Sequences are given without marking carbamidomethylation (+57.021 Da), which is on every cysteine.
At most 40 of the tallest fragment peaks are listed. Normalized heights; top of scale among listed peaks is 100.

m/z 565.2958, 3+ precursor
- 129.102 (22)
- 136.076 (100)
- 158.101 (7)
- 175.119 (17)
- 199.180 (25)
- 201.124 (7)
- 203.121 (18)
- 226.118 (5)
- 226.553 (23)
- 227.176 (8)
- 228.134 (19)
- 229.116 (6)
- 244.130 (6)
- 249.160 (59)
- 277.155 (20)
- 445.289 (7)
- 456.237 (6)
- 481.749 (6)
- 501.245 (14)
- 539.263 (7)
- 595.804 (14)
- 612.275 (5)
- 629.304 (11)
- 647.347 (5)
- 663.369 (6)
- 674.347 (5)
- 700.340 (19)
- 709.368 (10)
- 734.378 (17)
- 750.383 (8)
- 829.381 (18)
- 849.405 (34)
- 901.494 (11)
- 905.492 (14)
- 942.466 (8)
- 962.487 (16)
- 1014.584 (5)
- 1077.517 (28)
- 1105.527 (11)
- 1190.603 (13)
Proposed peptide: YLAGVLDIDSSDKAAR (prob. 99%)
PTMs: none
Calculated mass: 1692.8683 Da
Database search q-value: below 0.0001
Source protein: Acetyl-CoA carboxylase, carboxyltransferase component (Subunits alpha and beta) (Ferpe_1626, H9UDU2)
Taxon: Fervidobacterium pennivorans
Neutral mass: 1692.866 Da
Peptide ends: one end was not made by the enzyme
Residues the ladder does not order: Y1-L2, A3-V5, S11-D12, K13-A15
Assigned peaks: y1 +R = 175.119 | y4 +KAA = 445.289 | y6 +SD = 647.347 | y7 +S = 734.378 | y8 +D = 849.405 | y9 +I = 962.487 | y9²⁺ = 481.749 | y10 +D = 1077.517 | y10²⁺ = 539.263 | y11 +L = 1190.603 | y11²⁺ = 595.804 | y14²⁺ +AGV = 709.368 | b2 +YL = 277.155 | a2 = 249.160 | internal-LD-CO = 201.124 | internal-AGV = 228.134 | internal-LD = 229.116 | internal-DK = 244.130 | Imm-Y = 136.076

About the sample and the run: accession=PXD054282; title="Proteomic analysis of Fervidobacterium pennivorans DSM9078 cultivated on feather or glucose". The sample was taken from Fervidobacterium pennivorans DSM 9078. Conditions of this sample: strain: DSM 9078; genome: CP003260. The digest was prepared with trypsin. Spectra were acquired on Orbitrap Exploris 480.